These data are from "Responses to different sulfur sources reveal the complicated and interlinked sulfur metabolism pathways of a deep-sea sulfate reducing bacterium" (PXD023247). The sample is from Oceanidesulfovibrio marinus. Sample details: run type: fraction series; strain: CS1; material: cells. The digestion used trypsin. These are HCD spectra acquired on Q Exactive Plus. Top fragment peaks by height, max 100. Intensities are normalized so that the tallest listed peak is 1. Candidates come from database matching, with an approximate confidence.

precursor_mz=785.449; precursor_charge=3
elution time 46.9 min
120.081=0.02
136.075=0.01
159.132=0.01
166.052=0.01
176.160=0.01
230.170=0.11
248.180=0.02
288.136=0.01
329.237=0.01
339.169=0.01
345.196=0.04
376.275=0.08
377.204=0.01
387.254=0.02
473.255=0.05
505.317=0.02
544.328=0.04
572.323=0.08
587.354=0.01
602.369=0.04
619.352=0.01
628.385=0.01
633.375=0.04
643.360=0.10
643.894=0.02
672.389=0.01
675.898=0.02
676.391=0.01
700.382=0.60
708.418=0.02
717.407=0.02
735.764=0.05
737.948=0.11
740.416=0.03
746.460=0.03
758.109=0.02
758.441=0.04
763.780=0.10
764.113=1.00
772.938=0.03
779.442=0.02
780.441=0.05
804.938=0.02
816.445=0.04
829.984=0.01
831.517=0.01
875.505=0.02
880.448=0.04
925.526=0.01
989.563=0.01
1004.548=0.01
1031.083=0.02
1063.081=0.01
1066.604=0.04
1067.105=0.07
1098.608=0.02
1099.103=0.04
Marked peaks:
| m/z | ion |
|---|---|
| 376.275 | y1 |
| 505.317 | y2 |
| 633.375 | y3 |
| 746.460 | y4 |
| 875.505 | y5 |
| 1004.548 | y6 |
| 737.948 | y8 2+ |
| 989.563 | y12 2+ |
| 377.204 | b1 |
| 880.448 | b5 |
| 619.352 | b6 2+ |
| 675.898 | b7 2+ |
| 740.416 | b8 2+ |
| 804.938 | b9 2+ |
| 816.445 | b5-CH4SO |
| 764.113 | prec-CH4SO 3+ |
| 779.442 | prec-H2O 3+ |
| 120.081 | F immonium |
| 230.170 | whole tag |
Call: [+229.1629]-M[+15.9949]QLFDK[+229.1629]LEEIQEK[+229.1629]
Estimated confidence: 90%
Theoretical neutral mass: 2353.3172 Da
Explained intensity: 49%
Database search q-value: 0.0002
Protein match: Small ribosomal subunit protein bS1 (DQK91_03295, A0A6P1ZKT8)
Taxon: Oceanidesulfovibrio marinus
Measured neutral mass: 2353.325 Da
Residues whose order the peaks leave open: Q2-D5